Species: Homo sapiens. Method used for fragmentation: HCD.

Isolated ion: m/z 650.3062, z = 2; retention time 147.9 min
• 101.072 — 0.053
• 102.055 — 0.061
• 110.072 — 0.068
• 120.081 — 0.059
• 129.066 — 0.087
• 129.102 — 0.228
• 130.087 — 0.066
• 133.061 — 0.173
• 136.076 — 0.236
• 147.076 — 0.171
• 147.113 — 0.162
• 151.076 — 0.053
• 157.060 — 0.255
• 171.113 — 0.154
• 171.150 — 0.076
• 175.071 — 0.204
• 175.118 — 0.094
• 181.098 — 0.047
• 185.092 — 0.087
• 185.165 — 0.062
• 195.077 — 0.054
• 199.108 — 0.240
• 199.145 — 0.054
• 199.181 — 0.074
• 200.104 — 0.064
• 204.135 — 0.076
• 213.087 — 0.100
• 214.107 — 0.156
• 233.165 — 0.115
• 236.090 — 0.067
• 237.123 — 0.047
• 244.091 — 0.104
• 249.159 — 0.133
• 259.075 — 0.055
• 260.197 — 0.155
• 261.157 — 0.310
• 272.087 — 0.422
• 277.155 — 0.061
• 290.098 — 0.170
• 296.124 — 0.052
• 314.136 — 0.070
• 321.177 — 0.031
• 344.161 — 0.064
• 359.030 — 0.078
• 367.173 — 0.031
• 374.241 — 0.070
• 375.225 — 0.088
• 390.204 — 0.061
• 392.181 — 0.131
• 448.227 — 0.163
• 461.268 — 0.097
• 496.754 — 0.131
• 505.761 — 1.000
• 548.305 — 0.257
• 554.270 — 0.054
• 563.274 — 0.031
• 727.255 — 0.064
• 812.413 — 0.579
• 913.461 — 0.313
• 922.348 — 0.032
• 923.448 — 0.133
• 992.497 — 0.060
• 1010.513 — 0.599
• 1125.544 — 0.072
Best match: SSDPTYTSSLGGK
Confidence in the match: 99%
Chemical formula: C54H86N14O23; Precursor mass error: -0.9 ppm; Protein: Ephrin type-B receptor 4 (EPHB4, P54760); Location: 769-781; Species: Homo sapiens; Observed mass: 1298.598 Da; Stretches of unproven order: Y6-T7
Peak annotations:
* 147.113 = y1
* 204.135 = y2
* 261.157 = y3
* 374.241 = y4
* 461.268 = y5
* 548.305 = y6
* 812.413 = y8
* 913.461 = y9
* 1010.513 = y10
* 505.761 = y10^2
* 1125.544 = y11
* 563.274 = y11^2
* 175.071 = b2
* 290.098 = b3
* 129.102 = y1-H2O
* 130.087 = y1-NH3
* 448.227 = y9-H2O^2
* 992.497 = y10-H2O
* 496.754 = y10-H2O^2
* 554.270 = y11-H2O^2
* 157.060 = b2-H2O
* 272.087 = b3-H2O
* 147.076 = a2
* 171.113 = int LG
* 181.098 = int PT-H2O
* 185.092 = int DP-CO
* 199.108 = int PT
* 213.087 = int DP
* 296.124 = int DPT-H2O
* 314.136 = int DPT
* 136.076 = immonium Y